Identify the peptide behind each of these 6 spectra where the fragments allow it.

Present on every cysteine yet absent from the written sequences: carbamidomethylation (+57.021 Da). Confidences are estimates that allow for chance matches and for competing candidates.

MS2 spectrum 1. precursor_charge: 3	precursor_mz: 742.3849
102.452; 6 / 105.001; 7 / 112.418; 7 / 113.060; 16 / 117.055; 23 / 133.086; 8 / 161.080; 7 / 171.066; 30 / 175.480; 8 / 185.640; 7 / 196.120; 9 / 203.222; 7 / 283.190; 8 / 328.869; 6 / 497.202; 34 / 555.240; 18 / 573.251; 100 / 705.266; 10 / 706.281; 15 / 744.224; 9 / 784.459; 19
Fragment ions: no ion series assigned
Rank 1: no confident match

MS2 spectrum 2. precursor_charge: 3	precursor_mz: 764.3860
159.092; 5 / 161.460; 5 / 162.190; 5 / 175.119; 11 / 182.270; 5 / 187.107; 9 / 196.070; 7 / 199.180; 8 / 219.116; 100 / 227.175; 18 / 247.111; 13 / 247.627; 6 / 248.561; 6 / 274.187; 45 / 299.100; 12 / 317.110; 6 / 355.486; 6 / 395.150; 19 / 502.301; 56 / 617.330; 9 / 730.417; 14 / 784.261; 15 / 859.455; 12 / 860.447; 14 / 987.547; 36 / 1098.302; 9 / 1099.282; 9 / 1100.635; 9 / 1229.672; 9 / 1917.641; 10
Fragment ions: no ion series assigned
Rank 1: none found

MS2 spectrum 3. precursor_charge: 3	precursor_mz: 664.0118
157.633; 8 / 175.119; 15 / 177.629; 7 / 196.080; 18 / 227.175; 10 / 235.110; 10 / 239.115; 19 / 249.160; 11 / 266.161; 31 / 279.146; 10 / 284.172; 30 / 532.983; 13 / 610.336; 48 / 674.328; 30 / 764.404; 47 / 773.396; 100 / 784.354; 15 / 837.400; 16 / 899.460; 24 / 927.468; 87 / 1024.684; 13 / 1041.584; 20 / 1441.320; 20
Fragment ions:
284.172 → y2 +HK
674.328 → y6
837.400 → y7 +Y
764.404 → b8
927.468 → b9 +Y
266.161 → y2-H2O
773.396 → y7-CH4SO
Rank 1: GLVHTQAGYLLYAAM(ox)THK (probable, 90%)

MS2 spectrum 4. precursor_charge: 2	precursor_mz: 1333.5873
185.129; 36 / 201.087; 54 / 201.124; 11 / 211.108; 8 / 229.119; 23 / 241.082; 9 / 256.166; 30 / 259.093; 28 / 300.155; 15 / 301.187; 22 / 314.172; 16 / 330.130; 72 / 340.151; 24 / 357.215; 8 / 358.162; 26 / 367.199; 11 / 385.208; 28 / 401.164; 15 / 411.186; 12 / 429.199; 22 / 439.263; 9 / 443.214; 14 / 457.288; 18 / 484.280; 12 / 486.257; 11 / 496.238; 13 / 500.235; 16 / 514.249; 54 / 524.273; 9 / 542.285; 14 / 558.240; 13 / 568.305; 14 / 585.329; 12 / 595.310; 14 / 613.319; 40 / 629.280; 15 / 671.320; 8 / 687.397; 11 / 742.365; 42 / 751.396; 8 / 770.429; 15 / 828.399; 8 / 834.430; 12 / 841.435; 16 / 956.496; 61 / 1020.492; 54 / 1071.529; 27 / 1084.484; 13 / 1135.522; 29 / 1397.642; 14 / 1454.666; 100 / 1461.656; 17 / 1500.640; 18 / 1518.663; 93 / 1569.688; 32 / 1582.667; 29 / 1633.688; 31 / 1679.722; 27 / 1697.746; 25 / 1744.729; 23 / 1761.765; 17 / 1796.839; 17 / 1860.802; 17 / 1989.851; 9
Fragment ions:
301.187 → y3 +PGK
457.288 → y4 +R
751.396 → y6 +FM(ox)
1084.484 → y9 +GEM(ox)
185.129 → b2 +AL
256.166 → b3 +A
385.208 → b4 +E
514.249 → b5 +E
613.319 → b6 +V
742.365 → b7 +E
841.435 → b8 +V
1582.667 → b15
687.397 → y6-CH4SO
834.430 → y7-CH4SO
1020.492 → y9-CH4SO
1135.522 → y10-CH4SO
1518.663 → y14-CH4SO
1633.688 → y15-CH4SO
1989.851 → y18-CH4SO
367.199 → b4-H2O
496.238 → b5-H2O
595.310 → b6-H2O
357.215 → a4
486.257 → a5
585.329 → a6
314.172 → internal LAE
330.130 → internal AEE
340.151 → internal EEV-H2O
358.162 → internal EEV
429.199 → internal AEEV
443.214 → internal LAEE
Rank 1: ALAEEVEVQDGPNDDGEM(ox)FM(ox)RPGK (probable, 90%)

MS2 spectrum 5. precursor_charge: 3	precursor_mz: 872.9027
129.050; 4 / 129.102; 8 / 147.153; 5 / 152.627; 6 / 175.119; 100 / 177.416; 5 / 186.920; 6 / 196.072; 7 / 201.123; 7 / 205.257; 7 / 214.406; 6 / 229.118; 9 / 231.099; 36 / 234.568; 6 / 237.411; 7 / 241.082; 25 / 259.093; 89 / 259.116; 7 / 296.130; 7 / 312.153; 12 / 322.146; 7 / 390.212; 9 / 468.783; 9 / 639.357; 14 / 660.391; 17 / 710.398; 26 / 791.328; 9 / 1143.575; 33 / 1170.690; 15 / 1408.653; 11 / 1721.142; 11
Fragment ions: no ion series assigned
Rank 1: no confident match

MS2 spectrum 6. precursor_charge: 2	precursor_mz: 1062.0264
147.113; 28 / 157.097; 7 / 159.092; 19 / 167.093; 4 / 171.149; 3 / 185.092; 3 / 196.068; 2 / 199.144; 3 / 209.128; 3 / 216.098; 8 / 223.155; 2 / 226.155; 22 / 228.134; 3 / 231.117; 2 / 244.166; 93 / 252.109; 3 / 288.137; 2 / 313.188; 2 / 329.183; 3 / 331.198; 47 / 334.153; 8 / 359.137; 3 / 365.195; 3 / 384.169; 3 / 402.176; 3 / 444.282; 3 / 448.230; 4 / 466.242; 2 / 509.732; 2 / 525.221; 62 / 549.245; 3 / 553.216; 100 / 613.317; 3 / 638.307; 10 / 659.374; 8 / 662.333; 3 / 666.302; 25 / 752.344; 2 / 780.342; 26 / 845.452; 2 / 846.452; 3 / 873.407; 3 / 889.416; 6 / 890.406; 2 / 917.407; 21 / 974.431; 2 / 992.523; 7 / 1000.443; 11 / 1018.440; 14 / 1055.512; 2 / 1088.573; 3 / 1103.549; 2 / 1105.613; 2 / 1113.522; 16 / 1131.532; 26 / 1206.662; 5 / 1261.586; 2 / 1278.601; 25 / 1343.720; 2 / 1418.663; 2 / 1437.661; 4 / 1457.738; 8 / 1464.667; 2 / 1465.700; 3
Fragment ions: no ion series assigned
Rank 1: unassigned

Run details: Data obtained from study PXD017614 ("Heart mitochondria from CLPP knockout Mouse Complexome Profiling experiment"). Sample organism: Mus musculus. Protease: trypsin. Acquisition instrument: Q Exactive. These are deconvoluted peaks, so an ion of higher charge, the precursor included, can appear at its 1+ m/z.